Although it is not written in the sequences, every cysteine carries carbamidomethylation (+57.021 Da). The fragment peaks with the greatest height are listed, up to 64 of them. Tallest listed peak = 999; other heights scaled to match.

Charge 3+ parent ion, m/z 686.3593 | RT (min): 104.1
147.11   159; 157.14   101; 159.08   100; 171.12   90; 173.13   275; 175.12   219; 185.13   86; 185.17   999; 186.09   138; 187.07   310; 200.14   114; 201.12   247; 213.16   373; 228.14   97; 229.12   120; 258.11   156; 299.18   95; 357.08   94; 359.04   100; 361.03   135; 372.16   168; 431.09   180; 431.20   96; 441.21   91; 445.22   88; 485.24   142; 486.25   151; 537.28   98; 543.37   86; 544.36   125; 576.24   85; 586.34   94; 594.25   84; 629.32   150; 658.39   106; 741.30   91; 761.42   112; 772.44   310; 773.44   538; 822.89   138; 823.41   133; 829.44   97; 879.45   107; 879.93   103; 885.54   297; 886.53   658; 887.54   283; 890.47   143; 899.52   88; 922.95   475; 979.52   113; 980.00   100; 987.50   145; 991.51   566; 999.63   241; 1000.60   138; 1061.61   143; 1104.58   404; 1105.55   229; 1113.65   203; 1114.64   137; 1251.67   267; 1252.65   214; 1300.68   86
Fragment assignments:
- y(1) +K, 147.11
- y(6), 761.42
- y(7) +E, 890.47
- y(8) +T, 991.51
- y(9) +I, 1104.58
- y(10) +F, 1251.67
- y(13)(2+) +DDY, 822.89
- y(15)(2+) +SL, 922.95
- b(2) +VL, 213.16
- a(2), 185.17
Top hit: VLSLDDYFITEVEKEEK 90%
Formula: C93H145N19O33
Theoretical neutral mass: 2056.0252 Da
Matched intensity: 30%
Bond coverage: 8 of 16
Taxon: Homo sapiens

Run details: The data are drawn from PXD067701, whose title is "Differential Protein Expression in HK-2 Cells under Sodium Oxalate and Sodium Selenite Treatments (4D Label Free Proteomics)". The sample material stems from Homo sapiens. Recorded for this sample: strain: HK-2; material: cells. Proteins were proteolysed with trypsin. MS2 spectra: HCD, acquired on Q Exactive.